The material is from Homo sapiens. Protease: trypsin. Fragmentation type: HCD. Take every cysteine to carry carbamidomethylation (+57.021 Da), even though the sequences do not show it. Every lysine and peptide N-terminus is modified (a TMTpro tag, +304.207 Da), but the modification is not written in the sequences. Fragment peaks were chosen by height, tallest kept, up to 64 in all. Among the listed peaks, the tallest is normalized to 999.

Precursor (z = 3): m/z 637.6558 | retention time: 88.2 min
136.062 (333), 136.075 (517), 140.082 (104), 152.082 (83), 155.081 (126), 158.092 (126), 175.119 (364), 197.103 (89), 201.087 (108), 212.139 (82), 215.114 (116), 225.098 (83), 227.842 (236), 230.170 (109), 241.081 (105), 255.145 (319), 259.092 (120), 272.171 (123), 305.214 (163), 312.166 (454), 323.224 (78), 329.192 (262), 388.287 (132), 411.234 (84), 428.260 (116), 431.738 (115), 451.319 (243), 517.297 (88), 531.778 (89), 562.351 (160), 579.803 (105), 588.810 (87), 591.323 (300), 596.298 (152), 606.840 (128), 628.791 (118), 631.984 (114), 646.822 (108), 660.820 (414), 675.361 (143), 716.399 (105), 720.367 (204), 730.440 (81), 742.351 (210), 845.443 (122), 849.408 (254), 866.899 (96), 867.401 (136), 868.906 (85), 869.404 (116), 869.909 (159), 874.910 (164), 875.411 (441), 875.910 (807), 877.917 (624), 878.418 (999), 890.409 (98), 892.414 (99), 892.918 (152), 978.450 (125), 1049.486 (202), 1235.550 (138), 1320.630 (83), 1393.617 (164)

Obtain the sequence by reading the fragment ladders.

For the precursor at m/z 637.6558 in charge state 3+, the neutral mass is 1909.946 Da.

Starting from water plus a proton (19.018), the y series reads from the C-terminus:
y1 175.119: +156.101 = R
y2 272.171: +97.052 = P
y3 329.192: +57.021 = G
y4 428.260: +99.068 = V
y5 591.323: +163.063 = Y
y6 720.367: +129.044 = E
y7 849.408: +129.041 = E
y8 978.450: +129.042 = E
y9 1049.486: +71.036 = A
y? 1235.550: +186.064 = perhaps W, or A + D, or E + G (order unknown)
y? 1393.617: +158.067 = perhaps A + S, or G + T (order unknown)
From the final y ion to the whole peptide (MH+): 517.34 = perhaps G + R, or N + V, after taking off the terminal +304.21 (order unknown)

What the steps support is <gap 517.34><gap 158.067><gap 186.064>AEEEYVGPR; they leave the rest open.

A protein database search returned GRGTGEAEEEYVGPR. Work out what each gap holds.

The gap of 517.34 is [TMTpro]-GR, calculated 517.330.
The gap of 158.067 is GT, calculated 158.069.
The gap of 186.064 is GE, calculated 186.064.
Peptide mass: 1909.945 Da (calculated).

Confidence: 99%
Annotated peaks:
| m/z | ion |
|---|---|
| 136.08 | imm Y |
| 155.08 | internal-GP |
| 158.09 | y1-NH3 |
| 175.12 | y1 |
| 201.09 | internal-EA |
| 241.08 | internal-EE-H2O |
| 255.15 | y2-NH3 |
| 259.09 | internal-EE |
| 272.17 | y2 |
| 305.21 | tag ion |
| 312.17 | y3-NH3 |
| 329.19 | y3 |
| 411.23 | y4-NH3 |
| 428.26 | y4 |
| 431.74 | b6++ |
| 531.78 | b8++ |
| 591.32 | y5 |
| 596.30 | b9++ |
| 631.98 | precursor-NH3+++ |
| 660.82 | b10++ |
| 716.40 | b5-NH3 |
| 720.37 | y6 |
| 742.35 | b11++ |
| 845.44 | b6-NH3 |
| 849.41 | y7 |
| 978.45 | y8 |
| 1049.49 | y9 |
| 1235.55 | y11 |
| 1320.63 | b10 |
| 1393.62 | y13 |